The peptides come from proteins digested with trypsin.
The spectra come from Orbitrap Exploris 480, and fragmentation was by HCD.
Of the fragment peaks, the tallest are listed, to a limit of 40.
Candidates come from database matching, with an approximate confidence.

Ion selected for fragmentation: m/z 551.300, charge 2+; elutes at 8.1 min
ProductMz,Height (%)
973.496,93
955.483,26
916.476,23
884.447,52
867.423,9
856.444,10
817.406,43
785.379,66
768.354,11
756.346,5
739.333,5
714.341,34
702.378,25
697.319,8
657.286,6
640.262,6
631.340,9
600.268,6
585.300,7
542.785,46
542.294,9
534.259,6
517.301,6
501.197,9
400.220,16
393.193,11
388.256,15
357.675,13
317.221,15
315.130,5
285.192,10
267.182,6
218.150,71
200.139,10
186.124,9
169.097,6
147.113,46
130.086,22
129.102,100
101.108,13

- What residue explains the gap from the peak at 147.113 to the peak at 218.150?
  For a gap of 71.037, the match is alanine (A), with residue mass 71.037.

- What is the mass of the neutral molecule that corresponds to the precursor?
  Computed: 1100.585 Da. Method: (m/z − 1.00728) × 2.

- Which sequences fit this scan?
  * KGVDANEAVAK: near certain, 99%

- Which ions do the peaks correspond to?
  y(1)-H2O at 129.10; y(10) at 973.50; y(2) at 218.15; b(8) at 785.38; b(9) at 884.45; precursor-NH3 2+ at 542.79; y(1) at 147.11; y(8) at 817.41; b(7) at 714.34; b(10) at 955.48; y(7) at 702.38; y(9) at 916.48; y(1)-NH3 at 130.09; b(4) at 400.22; y(3) at 317.22; y(4) at 388.26; b(7) 2+ at 357.68; a(1) at 101.11; b(8)-NH3 at 768.35; b(8) 2+ at 393.19; b(3) at 285.19; y(2)-H2O at 200.14; y(6) at 631.34; precursor-H2O 2+ at 542.29; b(2) at 186.12; b(9)-NH3 at 867.42; b(7)-NH3 at 697.32; b(6) at 585.30; b(2)-NH3 at 169.10; b(3)-H2O at 267.18; y(5) at 517.30; int(ANE) at 315.13